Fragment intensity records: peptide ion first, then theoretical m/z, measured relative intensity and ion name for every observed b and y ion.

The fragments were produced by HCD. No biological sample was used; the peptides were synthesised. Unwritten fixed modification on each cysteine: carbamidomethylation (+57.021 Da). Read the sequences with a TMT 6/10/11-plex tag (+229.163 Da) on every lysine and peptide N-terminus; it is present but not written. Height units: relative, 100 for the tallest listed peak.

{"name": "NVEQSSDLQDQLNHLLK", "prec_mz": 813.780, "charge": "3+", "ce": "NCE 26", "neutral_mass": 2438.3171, "ms2": [[370.255,50,"y4++"],[376.276,75,"y1"],[427.276,25,"y5++"],[489.360,100,"y2"],[547.848,50,"y7++"],[602.444,75,"y3"],[725.933,25,"y10++"],[739.503,50,"y4"],[853.546,50,"y5"],[919.448,25,"b14++"],[975.990,25,"b15++"],[989.474,50,"b7"]]}

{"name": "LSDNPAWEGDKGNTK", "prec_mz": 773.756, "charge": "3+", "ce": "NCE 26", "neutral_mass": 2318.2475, "ms2": [[343.254,13,"b1"],[376.276,7,"y1"],[503.326,100,"y5++"],[545.313,53,"b3"],[589.351,33,"y7++"],[648.388,7,"y4"],[653.872,13,"y8++"],[659.356,13,"b4"],[746.912,7,"y9++"],[827.446,13,"b6"],[830.957,27,"y11++"],[836.441,13,"b11++"],[887.978,73,"y12++"],[989.008,33,"y14++"],[1142.568,13,"b8"],[1314.616,27,"b10"]]}

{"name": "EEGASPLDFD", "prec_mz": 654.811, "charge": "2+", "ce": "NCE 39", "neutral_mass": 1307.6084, "ms2": [[134.045,1,"y1"],[281.113,30,"y2"],[359.213,15,"b1"],[488.255,18,"b2"],[545.277,23,"b3"],[606.277,4,"y5"],[616.314,58,"b4"],[703.346,100,"b5"],[800.399,4,"b6"],[913.483,10,"b7"],[1028.510,44,"b8"]]}

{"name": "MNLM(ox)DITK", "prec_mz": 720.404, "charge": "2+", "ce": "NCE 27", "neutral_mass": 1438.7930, "ms2": [[361.211,49,"b1"],[376.276,41,"y1"],[475.254,25,"b2"],[477.323,34,"y2"],[588.338,27,"b3"],[590.407,100,"y3"],[705.434,21,"y4"],[735.373,9,"b4"],[850.400,43,"b5"],[852.470,10,"y5"],[963.484,9,"b6"],[965.554,5,"y6"],[1064.532,6,"b7"],[1079.597,12,"y7"]]}